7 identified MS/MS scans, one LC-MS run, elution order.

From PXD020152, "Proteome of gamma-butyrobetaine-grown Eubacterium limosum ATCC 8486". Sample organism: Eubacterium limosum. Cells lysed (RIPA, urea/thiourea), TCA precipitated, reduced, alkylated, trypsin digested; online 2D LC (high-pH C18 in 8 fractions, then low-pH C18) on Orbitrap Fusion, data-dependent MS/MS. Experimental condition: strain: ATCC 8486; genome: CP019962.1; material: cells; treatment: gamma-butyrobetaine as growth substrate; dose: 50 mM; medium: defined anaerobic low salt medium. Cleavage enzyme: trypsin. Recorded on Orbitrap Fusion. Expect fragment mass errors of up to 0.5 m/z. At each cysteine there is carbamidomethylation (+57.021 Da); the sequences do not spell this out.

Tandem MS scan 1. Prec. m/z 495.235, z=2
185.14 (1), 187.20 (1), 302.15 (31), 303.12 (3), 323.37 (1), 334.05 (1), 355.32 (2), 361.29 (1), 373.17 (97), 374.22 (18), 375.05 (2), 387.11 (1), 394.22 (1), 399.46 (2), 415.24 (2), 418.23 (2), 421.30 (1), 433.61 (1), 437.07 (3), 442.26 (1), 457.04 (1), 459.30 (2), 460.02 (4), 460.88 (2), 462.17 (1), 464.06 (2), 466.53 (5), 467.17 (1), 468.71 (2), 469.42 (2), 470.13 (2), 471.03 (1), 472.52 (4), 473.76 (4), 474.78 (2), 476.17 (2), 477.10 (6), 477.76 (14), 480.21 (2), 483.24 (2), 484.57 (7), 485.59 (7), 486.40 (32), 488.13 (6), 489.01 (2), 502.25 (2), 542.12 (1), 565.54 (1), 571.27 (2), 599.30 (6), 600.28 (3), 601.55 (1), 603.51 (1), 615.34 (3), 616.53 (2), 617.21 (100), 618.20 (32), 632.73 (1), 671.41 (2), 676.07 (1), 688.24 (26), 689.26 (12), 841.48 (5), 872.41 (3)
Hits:
1. ENMLEAPSV (99%)
Calculated monoisotopic mass: 988.4535 Da
Backbone bonds with an ion: 5 of 8
Order not fixed by the main ion series: E1-M3, P7-S8
What each peak is:
185.14 1 unknown
187.20 1 unknown
302.15 31 y3
303.12 3 unknown
323.37 1 unknown
334.05 1 unknown
355.32 2 unknown
361.29 1 unknown
373.17 97 y4
374.22 18 y4 M+1
375.05 2 unknown
387.11 1 unknown
394.22 1 unknown
399.46 2 unknown
415.24 2 unknown
418.23 2 unknown
421.30 1 unknown
433.61 1 unknown
437.07 3 unknown
442.26 1 unknown
457.04 1 unknown
459.30 2 unknown
460.02 4 unknown
460.88 2 unknown
462.17 1 unknown
464.06 2 unknown
466.53 5 unknown
467.17 1 unknown
468.71 2 unknown
469.42 2 unknown
470.13 2 unknown
471.03 1 unknown
472.52 4 unknown
473.76 4 unknown
474.78 2 unknown
476.17 2 unknown
477.10 6 unknown
477.76 14 unknown
480.21 2 unknown
483.24 2 unknown
484.57 7 unknown
485.59 7 unknown
486.40 32 parent-H2O 2+
488.13 6 b4
489.01 2 b4 M+1
502.25 2 y5
542.12 1 unknown
565.54 1 unknown
571.27 2 unknown
599.30 6 b5-H2O
600.28 3 unknown
601.55 1 unknown
603.51 1 unknown
615.34 3 y6
616.53 2 unknown
617.21 100 b5
618.20 32 b5 M+1
632.73 1 unknown
671.41 2 unknown
676.07 1 unknown
688.24 26 b6
689.26 12 b6 M+1
841.48 5 unknown
872.41 3 b8

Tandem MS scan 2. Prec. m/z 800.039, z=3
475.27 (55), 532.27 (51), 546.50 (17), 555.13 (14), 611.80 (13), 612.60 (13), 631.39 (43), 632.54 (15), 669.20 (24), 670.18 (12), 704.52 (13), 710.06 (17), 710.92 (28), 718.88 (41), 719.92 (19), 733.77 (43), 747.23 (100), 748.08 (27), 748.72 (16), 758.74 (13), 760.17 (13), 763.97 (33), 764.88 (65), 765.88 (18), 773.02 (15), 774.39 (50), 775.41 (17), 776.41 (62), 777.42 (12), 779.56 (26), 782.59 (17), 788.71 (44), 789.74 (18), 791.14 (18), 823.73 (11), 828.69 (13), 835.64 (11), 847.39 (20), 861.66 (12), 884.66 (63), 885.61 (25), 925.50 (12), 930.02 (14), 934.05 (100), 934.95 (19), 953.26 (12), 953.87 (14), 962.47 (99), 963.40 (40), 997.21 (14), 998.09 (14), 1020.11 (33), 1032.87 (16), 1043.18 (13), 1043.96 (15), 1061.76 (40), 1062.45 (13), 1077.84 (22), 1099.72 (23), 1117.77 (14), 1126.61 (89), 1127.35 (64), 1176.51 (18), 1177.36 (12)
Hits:
1. NRGEWAYTMIDVDSEVGDNVK (99%)
Calculated monoisotopic mass: 2397.0907 Da
Backbone bonds with an ion: 9 of 20
Order not fixed by the main ion series: N1-T8, M9-I10, D11-V12, S14-E15, N19-V20
What each peak is:
475.27 55 y4
532.27 51 y5
546.50 17 unknown
555.13 14 unknown
611.80 13 b10 2+
612.60 13 unknown
631.39 43 y6
632.54 15 y6 M+1
669.20 24 unknown
670.18 12 unknown
704.52 13 unknown
710.06 17 unknown
710.92 28 y13 2+
718.88 41 b12 2+
719.92 19 unknown
733.77 43 unknown
747.23 100 unknown
748.08 27 unknown
748.72 16 unknown
758.74 13 unknown
760.17 13 unknown
763.97 33 unknown
764.88 65 unknown
765.88 18 unknown
773.02 15 unknown
774.39 50 unknown
775.41 17 unknown
776.41 62 b13 2+
777.42 12 unknown
779.56 26 unknown
782.59 17 unknown
788.71 44 unknown
789.74 18 unknown
791.14 18 unknown
823.73 11 unknown
828.69 13 unknown
835.64 11 unknown
847.39 20 y8
861.66 12 unknown
884.66 63 b15 2+
885.61 25 unknown
925.50 12 unknown
930.02 14 unknown
934.05 100 b16 2+
934.95 19 unknown
953.26 12 unknown
953.87 14 unknown
962.47 99 y9
963.40 40 y9 M+1
997.21 14 unknown
998.09 14 unknown
1020.11 33 b18 2+
1032.87 16 unknown
1043.18 13 unknown
1043.96 15 unknown
1061.76 40 unknown
1062.45 13 unknown
1077.84 22 unknown
1099.72 23 unknown
1117.77 14 unknown
1126.61 89 b20 2+
1127.35 64 unknown
1176.51 18 y11
1177.36 12 y11 M+1

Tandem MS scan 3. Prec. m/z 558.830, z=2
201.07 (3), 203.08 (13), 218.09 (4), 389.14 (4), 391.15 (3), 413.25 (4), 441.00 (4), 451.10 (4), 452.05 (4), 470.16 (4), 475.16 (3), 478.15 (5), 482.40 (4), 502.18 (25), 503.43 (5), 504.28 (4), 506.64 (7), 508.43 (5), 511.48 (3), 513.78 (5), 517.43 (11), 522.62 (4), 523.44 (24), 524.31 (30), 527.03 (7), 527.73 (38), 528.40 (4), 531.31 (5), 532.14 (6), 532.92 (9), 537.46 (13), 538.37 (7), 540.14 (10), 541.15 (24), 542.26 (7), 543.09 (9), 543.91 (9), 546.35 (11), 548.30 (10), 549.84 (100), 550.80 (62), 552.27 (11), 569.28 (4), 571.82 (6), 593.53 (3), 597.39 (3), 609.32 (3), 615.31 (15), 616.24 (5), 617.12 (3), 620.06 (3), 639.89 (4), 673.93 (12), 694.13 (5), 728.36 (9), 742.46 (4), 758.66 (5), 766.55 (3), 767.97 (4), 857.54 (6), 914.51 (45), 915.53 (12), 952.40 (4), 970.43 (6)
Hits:
1. TTGELLEILK (99%)
Calculated monoisotopic mass: 1115.6438 Da
Backbone bonds with an ion: 3 of 9
Order not fixed by the main ion series: G3-E4, L5-L9
What each peak is:
201.07 3 unknown
203.08 13 b2
218.09 4 unknown
389.14 4 b4
391.15 3 unknown
413.25 4 unknown
441.00 4 unknown
451.10 4 unknown
452.05 4 unknown
470.16 4 unknown
475.16 3 unknown
478.15 5 unknown
482.40 4 unknown
502.18 25 b5 or y4
503.43 5 unknown
504.28 4 unknown
506.64 7 unknown
508.43 5 unknown
511.48 3 unknown
513.78 5 unknown
517.43 11 unknown
522.62 4 unknown
523.44 24 unknown
524.31 30 unknown
527.03 7 unknown
527.73 38 unknown
528.40 4 unknown
531.31 5 unknown
532.14 6 unknown
532.92 9 unknown
537.46 13 unknown
538.37 7 unknown
540.14 10 unknown
541.15 24 unknown
542.26 7 unknown
543.09 9 unknown
543.91 9 unknown
546.35 11 unknown
548.30 10 unknown
549.84 100 parent-H2O 2+
550.80 62 unknown
552.27 11 unknown
569.28 4 unknown
571.82 6 unknown
593.53 3 unknown
597.39 3 unknown
609.32 3 unknown
615.31 15 y5 or b6
616.24 5 unknown
617.12 3 unknown
620.06 3 unknown
639.89 4 unknown
673.93 12 unknown
694.13 5 unknown
728.36 9 y6
742.46 4 unknown
758.66 5 unknown
766.55 3 unknown
767.97 4 unknown
857.54 6 unknown
914.51 45 y8
915.53 12 y8 M+1
952.40 4 b9-H2O
970.43 6 b9

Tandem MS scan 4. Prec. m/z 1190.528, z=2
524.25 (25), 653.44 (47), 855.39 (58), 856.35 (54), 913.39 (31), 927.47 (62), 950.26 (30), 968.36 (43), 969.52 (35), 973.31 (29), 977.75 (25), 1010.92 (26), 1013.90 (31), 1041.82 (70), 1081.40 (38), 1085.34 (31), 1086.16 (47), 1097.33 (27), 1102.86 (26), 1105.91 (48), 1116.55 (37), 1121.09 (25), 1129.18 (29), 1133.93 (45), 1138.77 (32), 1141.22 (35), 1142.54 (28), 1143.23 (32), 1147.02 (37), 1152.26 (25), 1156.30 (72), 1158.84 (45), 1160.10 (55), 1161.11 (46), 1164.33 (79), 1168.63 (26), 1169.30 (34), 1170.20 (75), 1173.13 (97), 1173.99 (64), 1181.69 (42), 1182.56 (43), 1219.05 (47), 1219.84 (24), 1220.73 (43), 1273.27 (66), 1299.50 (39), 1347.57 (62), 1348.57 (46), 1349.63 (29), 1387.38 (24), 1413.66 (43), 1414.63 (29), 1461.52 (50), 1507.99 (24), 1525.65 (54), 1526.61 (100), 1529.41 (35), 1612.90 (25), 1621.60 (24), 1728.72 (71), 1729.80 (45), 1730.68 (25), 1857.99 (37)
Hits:
1. VAENDACCIEHIISDETFEK (99%)
Calculated monoisotopic mass: 2379.0359 Da
Backbone bonds with an ion: 8 of 19
Order not fixed by the main ion series: A2-I9, E10-H11, T17-K20
What each peak is:
524.25 25 y4
653.44 47 y5
855.39 58 y7
856.35 54 unknown
913.39 31 unknown
927.47 62 unknown
950.26 30 unknown
968.36 43 y8
969.52 35 unknown
973.31 29 unknown
977.75 25 unknown
1010.92 26 unknown
1013.90 31 unknown
1041.82 70 unknown
1081.40 38 y9
1085.34 31 unknown
1086.16 47 unknown
1097.33 27 unknown
1102.86 26 unknown
1105.91 48 unknown
1116.55 37 unknown
1121.09 25 unknown
1129.18 29 unknown
1133.93 45 unknown
1138.77 32 unknown
1141.22 35 y19 2+
1142.54 28 unknown
1143.23 32 unknown
1147.02 37 unknown
1152.26 25 unknown
1156.30 72 unknown
1158.84 45 unknown
1160.10 55 unknown
1161.11 46 unknown
1164.33 79 unknown
1168.63 26 unknown
1169.30 34 unknown
1170.20 75 unknown
1173.13 97 unknown
1173.99 64 unknown
1181.69 42 parent-H2O 2+
1182.56 43 unknown
1219.05 47 unknown
1219.84 24 unknown
1220.73 43 unknown
1273.27 66 unknown
1299.50 39 b11
1347.57 62 y11
1348.57 46 y11 M+1
1349.63 29 unknown
1387.38 24 unknown
1413.66 43 unknown
1414.63 29 unknown
1461.52 50 unknown
1507.99 24 unknown
1525.65 54 b13
1526.61 100 unknown
1529.41 35 unknown
1612.90 25 b14
1621.60 24 unknown
1728.72 71 unknown
1729.80 45 unknown
1730.68 25 unknown
1857.99 37 unknown

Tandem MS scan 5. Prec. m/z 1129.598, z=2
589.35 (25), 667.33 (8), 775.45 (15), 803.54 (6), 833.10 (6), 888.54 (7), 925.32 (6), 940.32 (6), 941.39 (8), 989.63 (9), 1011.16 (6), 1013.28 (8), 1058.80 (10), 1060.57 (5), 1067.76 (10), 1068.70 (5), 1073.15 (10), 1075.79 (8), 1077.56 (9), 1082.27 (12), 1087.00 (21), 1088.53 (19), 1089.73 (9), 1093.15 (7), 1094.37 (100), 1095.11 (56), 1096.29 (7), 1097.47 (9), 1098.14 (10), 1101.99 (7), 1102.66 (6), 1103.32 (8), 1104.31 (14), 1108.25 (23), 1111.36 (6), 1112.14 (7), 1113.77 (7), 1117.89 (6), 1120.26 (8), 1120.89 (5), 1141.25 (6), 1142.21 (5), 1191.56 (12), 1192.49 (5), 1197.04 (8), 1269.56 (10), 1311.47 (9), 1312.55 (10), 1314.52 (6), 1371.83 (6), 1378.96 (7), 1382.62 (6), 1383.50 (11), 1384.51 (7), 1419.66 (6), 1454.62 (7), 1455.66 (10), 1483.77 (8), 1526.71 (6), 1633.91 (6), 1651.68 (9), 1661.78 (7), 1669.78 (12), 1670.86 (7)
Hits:
1. ILEQLDQNLSDTLSVSQINK (90%)
Calculated monoisotopic mass: 2257.1802 Da
Backbone bonds with an ion: 7 of 19
Order not fixed by the main ion series: L2-L5, D6-L9, S10-D11, S14-V15, S16-K20
What each peak is:
589.35 25 y5
667.33 8 unknown
775.45 15 y7
803.54 6 unknown
833.10 6 unknown
888.54 7 y8
925.32 6 unknown
940.32 6 unknown
941.39 8 unknown
989.63 9 y9
1011.16 6 unknown
1013.28 8 unknown
1058.80 10 unknown
1060.57 5 unknown
1067.76 10 b9
1068.70 5 b9 M+1
1073.15 10 y19 2+
1075.79 8 unknown
1077.56 9 unknown
1082.27 12 unknown
1087.00 21 unknown
1088.53 19 unknown
1089.73 9 unknown
1093.15 7 unknown
1094.37 100 unknown
1095.11 56 unknown
1096.29 7 unknown
1097.47 9 unknown
1098.14 10 unknown
1101.99 7 unknown
1102.66 6 unknown
1103.32 8 unknown
1104.31 14 unknown
1108.25 23 unknown
1111.36 6 unknown
1112.14 7 unknown
1113.77 7 unknown
1117.89 6 unknown
1120.26 8 unknown
1120.89 5 unknown
1141.25 6 unknown
1142.21 5 unknown
1191.56 12 y11
1192.49 5 y11 M+1
1197.04 8 unknown
1269.56 10 b11
1311.47 9 unknown
1312.55 10 unknown
1314.52 6 unknown
1371.83 6 unknown
1378.96 7 unknown
1382.62 6 unknown
1383.50 11 unknown
1384.51 7 unknown
1419.66 6 unknown
1454.62 7 unknown
1455.66 10 a13
1483.77 8 b13
1526.71 6 unknown
1633.91 6 unknown
1651.68 9 b15-H2O
1661.78 7 y15
1669.78 12 b15
1670.86 7 b15 M+1

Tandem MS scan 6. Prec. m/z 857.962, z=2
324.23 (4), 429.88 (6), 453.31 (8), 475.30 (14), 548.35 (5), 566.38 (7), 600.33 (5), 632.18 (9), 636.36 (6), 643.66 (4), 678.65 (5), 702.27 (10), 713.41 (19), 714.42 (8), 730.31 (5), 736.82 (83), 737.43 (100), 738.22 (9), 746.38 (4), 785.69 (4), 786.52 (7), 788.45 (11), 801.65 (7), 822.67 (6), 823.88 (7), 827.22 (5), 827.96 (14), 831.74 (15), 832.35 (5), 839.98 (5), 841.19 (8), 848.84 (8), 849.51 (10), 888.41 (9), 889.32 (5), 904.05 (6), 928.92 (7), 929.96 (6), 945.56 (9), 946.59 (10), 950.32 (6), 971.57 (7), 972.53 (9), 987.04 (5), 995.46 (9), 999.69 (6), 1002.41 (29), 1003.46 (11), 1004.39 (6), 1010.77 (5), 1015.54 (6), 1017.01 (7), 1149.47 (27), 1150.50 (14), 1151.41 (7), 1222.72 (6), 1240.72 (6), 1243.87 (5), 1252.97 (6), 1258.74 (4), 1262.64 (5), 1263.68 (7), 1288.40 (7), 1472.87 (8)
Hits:
1. EIPLLFGGSVNIDNAR (99%)
Calculated monoisotopic mass: 1713.9050 Da
Backbone bonds with an ion: 8 of 15
Species: Eubacterium limosum
Order not fixed by the main ion series: E1-I2, P3-L4, S9-V10, N11-I12, D13-R16
What each peak is:
324.23 4 unknown
429.88 6 unknown
453.31 8 b4
475.30 14 y4
548.35 5 b5-H2O
566.38 7 b5
600.33 5 unknown
632.18 9 y12 2+
636.36 6 unknown
643.66 4 unknown
678.65 5 unknown
702.27 10 y6
713.41 19 b6
714.42 8 b6 M+1
730.31 5 unknown
736.82 83 y14 2+
737.43 100 unknown
738.22 9 unknown
746.38 4 unknown
785.69 4 unknown
786.52 7 unknown
788.45 11 unknown
801.65 7 unknown
822.67 6 unknown
823.88 7 unknown
827.22 5 unknown
827.96 14 unknown
831.74 15 unknown
832.35 5 unknown
839.98 5 unknown
841.19 8 unknown
848.84 8 unknown
849.51 10 unknown
888.41 9 y8
889.32 5 y8 M+1
904.05 6 unknown
928.92 7 unknown
929.96 6 unknown
945.56 9 y9
946.59 10 unknown
950.32 6 unknown
971.57 7 unknown
972.53 9 unknown
987.04 5 unknown
995.46 9 b10-H2O
999.69 6 unknown
1002.41 29 y10
1003.46 11 y10 M+1
1004.39 6 unknown
1010.77 5 unknown
1015.54 6 unknown
1017.01 7 unknown
1149.47 27 y11
1150.50 14 y11 M+1
1151.41 7 unknown
1222.72 6 b12-H2O
1240.72 6 b12
1243.87 5 unknown
1252.97 6 unknown
1258.74 4 unknown
1262.64 5 y12
1263.68 7 unknown
1288.40 7 unknown
1472.87 8 y14

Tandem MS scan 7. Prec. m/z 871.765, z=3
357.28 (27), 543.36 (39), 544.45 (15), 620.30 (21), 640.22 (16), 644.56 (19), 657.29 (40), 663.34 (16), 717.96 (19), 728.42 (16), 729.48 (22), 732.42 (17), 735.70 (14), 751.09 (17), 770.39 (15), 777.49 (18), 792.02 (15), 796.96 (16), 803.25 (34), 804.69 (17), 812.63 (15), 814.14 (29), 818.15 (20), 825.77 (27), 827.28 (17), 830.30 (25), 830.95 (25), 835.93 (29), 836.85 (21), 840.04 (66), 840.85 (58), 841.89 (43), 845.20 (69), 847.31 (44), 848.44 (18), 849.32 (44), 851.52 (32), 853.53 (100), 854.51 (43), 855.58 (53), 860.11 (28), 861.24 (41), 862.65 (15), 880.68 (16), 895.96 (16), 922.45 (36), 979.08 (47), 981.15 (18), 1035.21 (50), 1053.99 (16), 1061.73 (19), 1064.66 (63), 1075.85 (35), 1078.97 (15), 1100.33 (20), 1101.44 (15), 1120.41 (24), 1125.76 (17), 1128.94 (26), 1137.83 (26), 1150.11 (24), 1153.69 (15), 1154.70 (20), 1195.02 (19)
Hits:
1. TLEEAPDTPEEIEIEFLNGEPIK (90%)
Calculated monoisotopic mass: 2612.2745 Da
Backbone bonds with an ion: 7 of 22
Species: Eubacterium limosum
Order not fixed by the main ion series: T1-I12, E13-E15, P21-K23
What each peak is:
357.28 27 y3
543.36 39 y5
544.45 15 y5 M+1
620.30 21 unknown
640.22 16 unknown
644.56 19 unknown
657.29 40 y6
663.34 16 b12 2+
717.96 19 unknown
728.42 16 unknown
729.48 22 unknown
732.42 17 unknown
735.70 14 unknown
751.09 17 unknown
770.39 15 y7
777.49 18 unknown
792.02 15 unknown
796.96 16 unknown
803.25 34 unknown
804.69 17 unknown
812.63 15 unknown
814.14 29 unknown
818.15 20 unknown
825.77 27 unknown
827.28 17 unknown
830.30 25 unknown
830.95 25 unknown
835.93 29 unknown
836.85 21 unknown
840.04 66 b15-H2O 2+
840.85 58 unknown
841.89 43 unknown
845.20 69 unknown
847.31 44 unknown
848.44 18 unknown
849.32 44 b15 2+
851.52 32 unknown
853.53 100 unknown
854.51 43 unknown
855.58 53 unknown
860.11 28 unknown
861.24 41 unknown
862.65 15 unknown
880.68 16 unknown
895.96 16 unknown
922.45 36 b16 2+
979.08 47 b17 2+
981.15 18 unknown
1035.21 50 unknown
1053.99 16 unknown
1061.73 19 unknown
1064.66 63 b19 2+
1075.85 35 unknown
1078.97 15 unknown
1100.33 20 unknown
1101.44 15 unknown
1120.41 24 unknown
1125.76 17 unknown
1128.94 26 b20 2+
1137.83 26 unknown
1150.11 24 unknown
1153.69 15 unknown
1154.70 20 unknown
1195.02 19 unknown